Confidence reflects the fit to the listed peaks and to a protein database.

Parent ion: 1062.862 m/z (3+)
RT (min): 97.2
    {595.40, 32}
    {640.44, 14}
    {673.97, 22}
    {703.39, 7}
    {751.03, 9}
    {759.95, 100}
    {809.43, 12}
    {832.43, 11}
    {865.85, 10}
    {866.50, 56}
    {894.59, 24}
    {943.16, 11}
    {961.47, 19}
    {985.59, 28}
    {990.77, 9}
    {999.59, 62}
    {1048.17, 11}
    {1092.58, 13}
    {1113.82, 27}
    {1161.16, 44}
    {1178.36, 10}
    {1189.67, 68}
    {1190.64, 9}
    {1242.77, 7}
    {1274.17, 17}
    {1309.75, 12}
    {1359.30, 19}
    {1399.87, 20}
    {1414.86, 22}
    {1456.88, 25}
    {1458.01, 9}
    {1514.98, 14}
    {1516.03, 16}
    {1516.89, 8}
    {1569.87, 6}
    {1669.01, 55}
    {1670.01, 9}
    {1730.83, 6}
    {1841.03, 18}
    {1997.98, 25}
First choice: (+229.16)-EGGTEEENRDGDVIGPLPPEPEAVPTPR
Confidence: 99%
Modifications: a TMT 6/10/11-plex tag on the N-terminus
Chemical formula: C133[13C]4H217N36[15N]O50
Share of listed intensity explained: 93%
Source protein: Coiled-coil domain-containing protein 174 (CCDC174, Q6PII3)
Protein positions: 309-336
Protein's organism: Homo sapiens
Observed mass: 3185.564 Da
Residues whose order the peaks leave open: G2-E5, N8-D10, G11-D12, P19-E20, P21-E22, P25-R28
Peak identities: 595.40 y11(2+) | 640.44 y6 | 673.97 b10(2+) | 703.39 b5 | 751.03 b12-18(2+) | 759.95 b12(2+) | 809.43 b13(2+) | 832.43 b6 | 865.85 b14(2+) or y24-18(3+) | 866.50 y8 | 894.59 b15(2+) | 943.16 b16(2+) | 961.47 b7 | 990.77 b17-18(2+) | 999.59 b17(2+) | 1048.17 b18(2+) | 1092.58 y10 | 1113.82 y21(2+) | 1161.16 b20(2+) | 1178.36 y22(2+) | 1189.67 y11 | 1190.64 y11 isotope | 1242.77 y23(2+) | 1274.17 b22(2+) | 1309.75 b23(2+) | 1359.30 b24(2+) | 1399.87 y13 | 1414.86 y27(2+) | 1456.88 y14 | 1458.01 y14 isotope | 1569.87 y15 | 1669.01 y16 | 1670.01 y16 isotope | 1730.83 b14 | 1841.03 y18 | 1997.98 b17

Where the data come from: Species sampled: Homo sapiens. Sample conditions: run type: fraction series; strain: Jurkat; material: cells; health: T-cell acute lymphoblastic leukemia cell line; time: 4 hours; tmt channels: vehicle (DMSO) x3, ALV1 1 µM, ALV2 1 µM; fraction: 11. The digesting enzyme was trypsin. Instrument used: Orbitrap Fusion Lumos. Fragmentation used: CID. MS2 resolution: low (0.5 m/z tolerance).